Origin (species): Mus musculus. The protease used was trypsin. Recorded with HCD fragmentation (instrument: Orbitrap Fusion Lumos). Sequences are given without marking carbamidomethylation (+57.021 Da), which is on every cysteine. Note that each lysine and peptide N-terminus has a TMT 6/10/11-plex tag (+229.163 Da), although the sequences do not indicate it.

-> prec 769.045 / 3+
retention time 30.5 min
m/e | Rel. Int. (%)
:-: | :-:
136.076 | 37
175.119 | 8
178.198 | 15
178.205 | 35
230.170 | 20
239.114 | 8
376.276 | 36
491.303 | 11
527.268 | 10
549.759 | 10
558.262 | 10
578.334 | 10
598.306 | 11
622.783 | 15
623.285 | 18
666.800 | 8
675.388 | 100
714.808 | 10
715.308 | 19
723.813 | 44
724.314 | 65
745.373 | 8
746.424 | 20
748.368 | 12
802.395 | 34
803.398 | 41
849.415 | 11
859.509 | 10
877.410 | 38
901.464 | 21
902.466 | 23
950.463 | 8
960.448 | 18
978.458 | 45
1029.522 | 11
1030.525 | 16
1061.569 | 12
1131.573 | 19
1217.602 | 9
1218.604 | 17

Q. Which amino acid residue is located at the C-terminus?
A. Lysine, written K.

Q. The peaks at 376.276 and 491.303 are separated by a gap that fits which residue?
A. The peaks are 115.027 apart, matching aspartate (D) with residue mass 115.027.

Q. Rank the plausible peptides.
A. GSETGSETHESDLAPSDK
Match confidence: 99%

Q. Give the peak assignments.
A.
- tag ion, 230.17
- int. TH, 239.11
- y1, 376.28
- y2, 491.30
- b9²⁺, 558.26
- y3, 578.33
- b10²⁺, 622.78
- b10²⁺ isotope, 623.29
- y4, 675.39
- b12-H2O²⁺, 714.81
- b12²⁺, 723.81
- b12²⁺ isotope, 724.31
- y5, 746.42
- b6, 748.37
- a7, 849.42
- y6, 859.51
- b7, 877.41
- a8, 950.46
- b8-H2O, 960.45
- b8, 978.46
- y8, 1061.57